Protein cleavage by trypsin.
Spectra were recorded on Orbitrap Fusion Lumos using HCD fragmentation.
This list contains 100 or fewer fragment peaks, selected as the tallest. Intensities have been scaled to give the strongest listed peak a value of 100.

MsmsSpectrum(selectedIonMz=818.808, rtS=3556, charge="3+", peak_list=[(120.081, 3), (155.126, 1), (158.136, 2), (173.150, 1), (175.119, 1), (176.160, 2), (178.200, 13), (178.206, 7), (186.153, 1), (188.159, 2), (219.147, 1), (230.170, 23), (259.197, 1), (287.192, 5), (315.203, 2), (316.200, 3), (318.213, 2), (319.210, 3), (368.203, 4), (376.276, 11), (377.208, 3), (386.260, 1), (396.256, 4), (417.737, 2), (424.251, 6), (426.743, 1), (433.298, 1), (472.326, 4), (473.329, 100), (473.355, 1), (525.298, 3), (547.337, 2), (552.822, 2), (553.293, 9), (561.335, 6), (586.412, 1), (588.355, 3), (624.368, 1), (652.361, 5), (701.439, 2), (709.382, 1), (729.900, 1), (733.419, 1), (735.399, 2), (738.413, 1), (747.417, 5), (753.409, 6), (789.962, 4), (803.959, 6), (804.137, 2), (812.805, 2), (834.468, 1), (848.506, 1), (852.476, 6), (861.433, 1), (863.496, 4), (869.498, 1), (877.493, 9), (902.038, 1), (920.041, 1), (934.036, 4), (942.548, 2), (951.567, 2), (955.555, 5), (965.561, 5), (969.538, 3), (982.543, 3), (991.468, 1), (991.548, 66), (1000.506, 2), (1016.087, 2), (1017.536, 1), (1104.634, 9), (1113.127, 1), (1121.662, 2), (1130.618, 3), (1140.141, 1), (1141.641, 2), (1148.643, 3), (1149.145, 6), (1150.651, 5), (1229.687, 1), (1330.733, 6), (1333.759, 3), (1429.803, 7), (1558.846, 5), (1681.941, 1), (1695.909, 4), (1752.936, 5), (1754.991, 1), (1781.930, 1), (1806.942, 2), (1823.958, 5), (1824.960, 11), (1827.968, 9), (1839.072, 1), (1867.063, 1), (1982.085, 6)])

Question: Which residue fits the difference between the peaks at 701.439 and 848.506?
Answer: The gap is 147.067, which matches phenylalanine (F), residue mass 147.068.

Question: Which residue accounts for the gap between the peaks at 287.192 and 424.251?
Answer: Spacing 137.059 -> histidine (H), residue mass 137.059.

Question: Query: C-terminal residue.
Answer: Lysine, symbol K.

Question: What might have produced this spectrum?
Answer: (+229.16)-GHEVTVLRPSTSIFLDPK(+229.16)
Estimated probability: 99%

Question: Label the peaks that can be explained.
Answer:
376.276 y1+
473.329 y2+
588.355 y3+
701.439 y4+
848.506 y5+
1333.759 y10+
902.038 y14++
951.567 y15++
1016.087 y16++
287.192 b1+
424.251 b2+
553.293 b3+
652.361 b4+
753.409 b5+
377.208 b5++
852.476 b6+
426.743 b6++
965.561 b7+
1121.662 b8+
561.335 b8++
747.417 b12++
803.959 b13++
877.493 b14++
1867.063 b15+
934.036 b15++
1982.085 b16+
991.548 b16++
735.399 b5-H2O+
368.203 b5-H2O++
834.468 b6-H2O+
417.737 b6-H2O++
1104.634 b8-NH3+
552.822 b8-NH3++
738.413 b12-H2O++
982.543 b16-H2O++
259.197 a1+
396.256 a2+
525.298 a3+
624.368 a4+
1839.072 a15+
812.805 precursor-H2O+++
120.081 immonium F
230.170 intact tag

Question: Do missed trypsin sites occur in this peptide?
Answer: It has none.

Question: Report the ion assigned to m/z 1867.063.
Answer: The identity of the m/z 1867.063 peak is b15+: the first 15 residues (GHEVTVLRPSTSIFL), charge 1+.

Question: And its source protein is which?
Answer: UDP-glucuronosyltransferase (Ugt2b36, Q3UEP4), residues 50 to 67.